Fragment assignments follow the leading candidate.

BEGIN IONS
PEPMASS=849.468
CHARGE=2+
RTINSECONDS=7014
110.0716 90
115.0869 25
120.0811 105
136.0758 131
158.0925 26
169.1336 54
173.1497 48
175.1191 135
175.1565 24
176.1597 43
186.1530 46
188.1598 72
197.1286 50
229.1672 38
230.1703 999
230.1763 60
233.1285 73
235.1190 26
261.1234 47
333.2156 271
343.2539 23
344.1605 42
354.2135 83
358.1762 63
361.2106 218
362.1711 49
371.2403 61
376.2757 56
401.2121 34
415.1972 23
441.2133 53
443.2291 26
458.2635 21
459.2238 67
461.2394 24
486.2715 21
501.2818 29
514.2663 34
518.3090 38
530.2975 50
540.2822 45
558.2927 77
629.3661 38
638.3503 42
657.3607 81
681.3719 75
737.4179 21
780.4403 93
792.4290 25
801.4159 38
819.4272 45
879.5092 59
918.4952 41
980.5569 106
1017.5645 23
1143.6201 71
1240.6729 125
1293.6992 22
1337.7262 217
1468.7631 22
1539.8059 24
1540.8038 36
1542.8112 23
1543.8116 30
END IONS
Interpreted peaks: 175.1191: y1 | 371.2403: y3 | 518.3090: y4 | 681.3719: y5 | 780.4403: y6 | 879.5092: y7 | 980.5569: y8 | 1143.6201: y9 | 1240.6729: y10 | 1337.7262: y11 | 361.2106: b1 | 458.2635: b2 | 819.4272: b5 | 918.4952: b6 | 1017.5645: b7 | 158.0925: y1-NH3 | 354.2135: y3-NH3 | 501.2818: y4-NH3 | 801.4159: b5-H2O | 333.2156: a1 | 169.1336: internal PV-CO | 197.1286: internal PV | 233.1285: internal PY-CO | 261.1234: internal PY | 344.1605: internal PYT-H2O | 358.1762: internal PPY | 362.1711: internal PYT | 459.2238: internal PPYT | 461.2394: internal PYTV | 558.2927: internal PPYTV | 657.3607: internal PPYTVV | 120.0811: imm F | 136.0758: imm Y | 230.1703: tag ion
Sequence: [TMT6plex]-MPPYTVVYFPVR (almost certain)
Modifications: a TMT 6/10/11-plex tag on the N-terminus; Chemical formula: C80[13C]4H125N16[15N]O18S; Source protein: Glutathione S-transferase P (GSTP1, P09211); Position in protein: 1-12; Residues the ladder does not order: P10-V11

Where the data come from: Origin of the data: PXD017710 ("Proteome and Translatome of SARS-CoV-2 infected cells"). Organism: Homo sapiens. Experimental condition: run type: fraction series; material: cells; fraction: 7. Enzymatic digestion was performed using trypsin. Instrument and fragmentation method: Q Exactive HF, HCD.